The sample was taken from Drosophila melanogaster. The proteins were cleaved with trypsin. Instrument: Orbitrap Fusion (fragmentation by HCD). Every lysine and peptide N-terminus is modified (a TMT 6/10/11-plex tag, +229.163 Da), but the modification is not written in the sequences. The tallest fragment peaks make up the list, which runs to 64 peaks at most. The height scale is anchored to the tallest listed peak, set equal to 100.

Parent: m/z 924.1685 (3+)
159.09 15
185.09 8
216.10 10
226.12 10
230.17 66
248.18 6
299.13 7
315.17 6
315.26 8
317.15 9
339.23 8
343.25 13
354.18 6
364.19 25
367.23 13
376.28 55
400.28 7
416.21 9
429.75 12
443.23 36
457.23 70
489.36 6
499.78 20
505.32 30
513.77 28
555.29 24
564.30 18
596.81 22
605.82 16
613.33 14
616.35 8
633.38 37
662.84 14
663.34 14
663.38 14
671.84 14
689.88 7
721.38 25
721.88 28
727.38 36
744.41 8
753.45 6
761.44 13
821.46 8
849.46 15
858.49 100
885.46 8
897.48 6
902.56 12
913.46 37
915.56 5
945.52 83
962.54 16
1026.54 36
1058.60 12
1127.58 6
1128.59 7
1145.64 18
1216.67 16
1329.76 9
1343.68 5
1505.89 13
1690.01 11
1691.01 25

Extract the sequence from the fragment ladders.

A neutral mass of 2769.484 Da follows from the precursor at m/z 924.1685 with charge 3+.

Here is the y series, read from the C-terminus and starting from water plus a proton (19.018):
y1 376.28: +357.26 = K(+229.16)
y2 505.32: +129.04 = E
y3 633.38: +128.06 = Q
y4 761.44: +128.06 = Q
y5 858.49: +97.05 = P
y6 945.52: +87.03 = S
y7 1058.60: +113.08 = L/I
y8 1145.64: +87.04 = S
y9 1216.67: +71.03 = A
y10 1329.76: +113.09 = L/I
From the last y ion to the intact peptide (MH+): 1440.73 = a stretch that the mass alone does not identify

From a start of one proton (1.007), the b ions read from the N-terminal end:
b1 367.23: +366.22 = H with the terminal +229.16
b3 613.33: +246.10 = a gap that may be M(+15.99) + V (this step gives no order)
b4 727.38: +114.05 = N
b5 913.46: +186.08 = W
b6 1026.54: +113.08 = L/I
b7 1127.58: +101.04 = T

Joining the ladders at b 1127.58 and y 1329.76: 314.16 = a stretch that the mass alone does not identify

Result: H<246.10>NWLT<314.16>LASLSPQQEK, incomplete where a mass is shown. Leu and Ile weigh the same, so both are written L.

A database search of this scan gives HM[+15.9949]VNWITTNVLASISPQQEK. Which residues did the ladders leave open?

The gap of 246.10 is M[+15.9949]V, calculated 246.104.
The gap of 314.16 is TNV, calculated 314.159.
Whole peptide: calculated 2769.489 Da, measured 2769.484.

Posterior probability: 99%
Fragment assignments: 858.49: y5+ | 945.52: y6+ | 457.23: b5++ | 230.17: intact tag | 376.28: y1+ | 913.46: b5+ | 633.38: y3+ | 1026.54: b6+ | 727.38: b4+ | 505.32: y2+ | 721.88: b10++ iso1 | 513.77: b6++ | 721.38: b10++ | 364.19: b4++ | 555.29: b7-H2O++ | 564.30: b7++ | 1145.64: y8+ | 1216.67: y9+ | 605.82: b8-H2O++ | 962.54: b6-CH4SO+ | 159.09: W immonium | 849.46: b5-CH4SO+ | 663.38: b4-CH4SO+ | 663.34: b9-H2O++ iso1 | 671.84: b9++ | 662.84: b9-H2O++ | 613.33: b3+ | 367.23: b1+ | 761.44: y4+ | 1058.60: y7+ | 429.75: y5++ | 226.12: PQ internal | 216.10: TN internal | 416.21: TTNV internal | 1329.76: y10+ | 317.15: TTN internal | 744.41: y4-NH3+ | 885.46: a5+ | 185.09: SP internal | 616.35: y3-NH3+ | 339.23: a1+ | 299.13: TTN-H2O internal | 1128.59: b7+ iso1 | 1127.58: b7+ | 315.17: TNV internal | 354.18: PQQ internal